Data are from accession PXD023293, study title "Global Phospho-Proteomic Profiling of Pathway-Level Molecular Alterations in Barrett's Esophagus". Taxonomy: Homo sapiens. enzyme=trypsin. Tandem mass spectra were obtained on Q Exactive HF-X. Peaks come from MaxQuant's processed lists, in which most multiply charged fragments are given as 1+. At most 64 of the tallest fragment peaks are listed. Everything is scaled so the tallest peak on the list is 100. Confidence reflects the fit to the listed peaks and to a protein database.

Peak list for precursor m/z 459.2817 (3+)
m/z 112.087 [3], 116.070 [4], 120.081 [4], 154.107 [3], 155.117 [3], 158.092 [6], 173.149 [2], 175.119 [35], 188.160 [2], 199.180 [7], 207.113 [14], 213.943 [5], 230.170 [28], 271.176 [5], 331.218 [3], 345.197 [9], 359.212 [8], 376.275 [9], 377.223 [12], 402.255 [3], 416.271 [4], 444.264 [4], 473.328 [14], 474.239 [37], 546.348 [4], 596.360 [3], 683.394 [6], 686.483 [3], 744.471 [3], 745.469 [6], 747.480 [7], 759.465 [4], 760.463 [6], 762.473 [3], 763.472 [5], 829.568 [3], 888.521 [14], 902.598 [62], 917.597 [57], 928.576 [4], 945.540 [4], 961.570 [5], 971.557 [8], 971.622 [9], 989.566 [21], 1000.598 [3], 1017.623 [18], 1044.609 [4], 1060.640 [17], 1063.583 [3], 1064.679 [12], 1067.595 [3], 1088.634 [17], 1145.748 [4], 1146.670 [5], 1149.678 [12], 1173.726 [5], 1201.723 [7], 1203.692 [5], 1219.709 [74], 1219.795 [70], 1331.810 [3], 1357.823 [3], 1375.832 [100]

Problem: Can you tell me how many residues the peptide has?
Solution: Residue count: 8.

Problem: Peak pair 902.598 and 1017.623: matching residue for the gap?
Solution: The gap comes to 115.025. The residue that fits is asparagine (N) with deamidation, residue mass 115.027.

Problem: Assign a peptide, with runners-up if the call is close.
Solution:
1. [TMT6plex]-EN[Deamidated]GK[TMT6plex]TVIR (near certain)

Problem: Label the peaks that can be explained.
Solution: 1375.832 [parent], 902.598 [y6], 474.239 [b2], 175.119 [y1], 230.170 [tag ion], 989.566 [b5], 1017.623 [y7], 1088.634 [b6], 1060.640 [a6], 888.521 [b4], 971.557 [b5-H2O], 359.212 [b1], 1201.723 [b7], 158.092 [y1-NH3], 1173.726 [a7], 961.570 [a5], 271.176 [y2-NH3], 331.218 [a1], 1000.598 [y7-NH3], 112.087 [Imm-R-NH3]

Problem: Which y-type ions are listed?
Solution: y1, y6 and y7.

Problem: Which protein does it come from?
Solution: Proteasome subunit alpha type-4 (PSMA4, P25789), residues 219 to 226.

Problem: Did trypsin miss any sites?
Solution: 1, after K4.

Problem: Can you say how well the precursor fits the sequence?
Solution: The theoretical value, m/z 459.2818, yields a relative error of -0.3 ppm.